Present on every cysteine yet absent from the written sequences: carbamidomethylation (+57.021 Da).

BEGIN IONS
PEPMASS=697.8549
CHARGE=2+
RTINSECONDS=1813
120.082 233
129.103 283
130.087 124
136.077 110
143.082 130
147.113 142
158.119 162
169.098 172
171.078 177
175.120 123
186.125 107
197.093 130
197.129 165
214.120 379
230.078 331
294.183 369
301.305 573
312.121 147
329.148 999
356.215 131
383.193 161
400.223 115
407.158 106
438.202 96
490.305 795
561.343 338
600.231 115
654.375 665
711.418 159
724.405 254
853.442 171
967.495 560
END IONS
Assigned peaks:
m/z 120.082: F immonium
m/z 129.103: y1-H2O
m/z 130.087: y1-NH3
m/z 136.077: Y immonium
m/z 147.113: y1
m/z 169.098: AP internal
m/z 186.125: a2
m/z 197.093: b2-NH3
m/z 197.129: PV internal
m/z 214.120: b2
m/z 230.078: ND internal
m/z 294.183: y2
m/z 312.121: b3-NH3
m/z 329.148: b3
m/z 407.158: NEY internal
m/z 490.305: y4
m/z 561.343: y5
m/z 724.405: y6
m/z 967.495: y8
Ranking:
* VNDVNEYAPVFK (confidence 99%)
Formula: C64H95N15O20
Precursor mass error: +5.3 ppm
Matched intensity: 67%
Backbone bonds with an ion: 8 of 11
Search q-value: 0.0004
Protein: Calsyntenin-1 (CLSTN1, O94985)
Protein positions: 154-165
Protein's organism: Homo sapiens
Residues whose order the peaks leave open: V1-N2, N5-E6, P9-V10

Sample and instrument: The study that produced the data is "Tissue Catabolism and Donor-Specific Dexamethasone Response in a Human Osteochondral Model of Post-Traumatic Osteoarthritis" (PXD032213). Species of origin: Homo sapiens. Recorded for this sample: material: explant culture medium; clinical group: normal (Collins grade 0-1); treatment: no treatment; time: pooled medium days 3-21; medium: low-glucose phenol red-free DMEM. Proteins were proteolysed with trypsin. Instrument: Q Exactive HF-X, HCD.